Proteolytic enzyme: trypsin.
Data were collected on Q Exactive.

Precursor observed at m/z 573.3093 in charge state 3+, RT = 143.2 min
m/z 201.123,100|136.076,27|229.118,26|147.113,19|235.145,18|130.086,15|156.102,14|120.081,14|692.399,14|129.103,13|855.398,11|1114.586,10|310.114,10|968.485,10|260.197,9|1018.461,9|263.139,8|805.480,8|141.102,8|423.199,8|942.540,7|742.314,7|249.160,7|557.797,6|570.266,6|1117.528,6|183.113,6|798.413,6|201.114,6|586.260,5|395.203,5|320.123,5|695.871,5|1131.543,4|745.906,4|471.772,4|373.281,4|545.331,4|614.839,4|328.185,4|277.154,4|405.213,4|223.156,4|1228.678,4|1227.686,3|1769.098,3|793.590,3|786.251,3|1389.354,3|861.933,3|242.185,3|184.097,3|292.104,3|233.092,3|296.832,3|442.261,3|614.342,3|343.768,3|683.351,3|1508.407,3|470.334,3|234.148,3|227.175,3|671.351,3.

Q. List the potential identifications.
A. DIVYIGDHIFGDILK - very high, 99%

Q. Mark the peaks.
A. a2 (201.123); imm Y (136.076); b2 (229.118); y1 (147.113); internal VY-CO (235.145); y1-NH3 (130.086); imm F (120.081); y6 (692.399); y1-H2O (129.103); y10 (1114.586); internal GDH (310.114); y2 (260.197); internal VY (263.139); y7 (805.480); internal IGDH (423.199); y8 (942.540); internal YI-CO (249.160); y10^2 (557.797); internal FGD (320.123); y12^2 (695.871); y8^2 (471.772); y3 (373.281); y5 (545.331); y11^2 isotope (614.839); b3 (328.185); internal YI (277.154); y11 (1227.686); y2-H2O (242.185); y11^2 (614.342); internal IL (227.175)